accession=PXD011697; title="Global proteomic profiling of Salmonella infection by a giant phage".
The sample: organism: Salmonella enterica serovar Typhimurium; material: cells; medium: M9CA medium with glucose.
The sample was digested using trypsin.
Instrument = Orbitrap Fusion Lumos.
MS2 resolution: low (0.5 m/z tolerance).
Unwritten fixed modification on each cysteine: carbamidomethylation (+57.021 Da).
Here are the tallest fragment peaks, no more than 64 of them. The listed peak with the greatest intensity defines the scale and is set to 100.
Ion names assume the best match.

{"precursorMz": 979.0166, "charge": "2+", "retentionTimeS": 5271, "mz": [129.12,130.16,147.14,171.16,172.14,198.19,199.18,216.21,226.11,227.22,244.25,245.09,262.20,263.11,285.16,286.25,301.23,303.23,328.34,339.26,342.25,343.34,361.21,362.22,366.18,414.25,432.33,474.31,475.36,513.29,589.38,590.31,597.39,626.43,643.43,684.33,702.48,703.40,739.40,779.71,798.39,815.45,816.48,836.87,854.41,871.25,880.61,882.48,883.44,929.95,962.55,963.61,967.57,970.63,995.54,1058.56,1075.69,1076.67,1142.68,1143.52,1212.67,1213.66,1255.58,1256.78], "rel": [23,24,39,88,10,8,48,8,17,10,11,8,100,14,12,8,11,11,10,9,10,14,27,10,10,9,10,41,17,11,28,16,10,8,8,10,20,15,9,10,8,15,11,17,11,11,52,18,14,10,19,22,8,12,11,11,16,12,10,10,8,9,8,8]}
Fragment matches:
147.14 → y1 +K
262.20 → y2 +D
361.21 → y3 +V
474.31 → y4 +L
589.38 → y5 +D
702.48 → y6 +L
815.45 → y7 +L
962.55 → y8 +F
1075.69 → y9 +L
1212.67 → y10 +H
779.71 → y13 2+ +TEN[+0.9840]
199.18 → b2 +VV
286.25 → b3 +S
343.34 → b4 +G
882.48 → b9
995.54 → b10 +L
1142.68 → b11 +F
1255.58 → b12 +L
129.12 → y1-H2O
130.16 → y1-NH3
171.16 → a2
854.41 → a9
967.57 → a10
475.36 → y4 isotope
1076.67 → y9 isotope
1256.78 → b12 isotope
Rank 1: VVSGGTEN[+0.9840]HLFLLDLVDK 90%
Calculated monoisotopic mass: 1956.0204 Da
Precursor error: -0.9 ppm
Matched intensity: 58%
Bond coverage: 14 of 17
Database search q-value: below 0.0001